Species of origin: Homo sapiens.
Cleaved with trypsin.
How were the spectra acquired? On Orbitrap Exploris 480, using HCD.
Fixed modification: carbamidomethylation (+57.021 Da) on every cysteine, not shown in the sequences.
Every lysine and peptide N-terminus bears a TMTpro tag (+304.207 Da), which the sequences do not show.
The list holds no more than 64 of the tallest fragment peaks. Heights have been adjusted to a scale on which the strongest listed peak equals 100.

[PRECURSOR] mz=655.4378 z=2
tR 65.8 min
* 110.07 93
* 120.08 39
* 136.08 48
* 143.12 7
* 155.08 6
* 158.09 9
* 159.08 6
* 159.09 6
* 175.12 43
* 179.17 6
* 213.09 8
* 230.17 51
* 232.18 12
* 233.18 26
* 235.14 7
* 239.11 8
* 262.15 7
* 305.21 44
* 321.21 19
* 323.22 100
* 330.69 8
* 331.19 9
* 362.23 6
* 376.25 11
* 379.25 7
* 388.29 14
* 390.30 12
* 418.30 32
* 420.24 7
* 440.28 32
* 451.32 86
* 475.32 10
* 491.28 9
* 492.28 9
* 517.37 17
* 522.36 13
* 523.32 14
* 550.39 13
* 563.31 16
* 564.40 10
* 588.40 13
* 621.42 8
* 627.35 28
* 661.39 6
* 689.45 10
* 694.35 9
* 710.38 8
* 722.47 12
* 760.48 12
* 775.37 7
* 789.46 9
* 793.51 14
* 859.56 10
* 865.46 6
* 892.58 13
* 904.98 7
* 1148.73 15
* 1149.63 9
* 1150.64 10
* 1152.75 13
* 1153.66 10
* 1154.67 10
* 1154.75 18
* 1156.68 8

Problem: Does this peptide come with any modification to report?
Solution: None to report.

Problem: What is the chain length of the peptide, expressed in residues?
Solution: 7 residues in total.

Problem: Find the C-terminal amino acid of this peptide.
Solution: Lysine [K].

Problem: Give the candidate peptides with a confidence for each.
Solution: {"LVATAVK": 0.99}

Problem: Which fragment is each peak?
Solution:
tag ion: 305.21
a1: 390.30
b1: 418.30
y1: 451.32
b2: 517.37
y2: 550.39
b3: 588.40
y3: 621.42
b4: 689.45
y4: 722.47
b5: 760.48
y5: 793.51
b6: 859.56
y6: 892.58

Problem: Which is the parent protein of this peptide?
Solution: Dehydrogenase/reductase SDR family member 4 (DHRS4, Q9BTZ2), residues 99 to 105.

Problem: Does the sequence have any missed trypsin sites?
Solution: The peptide contains none.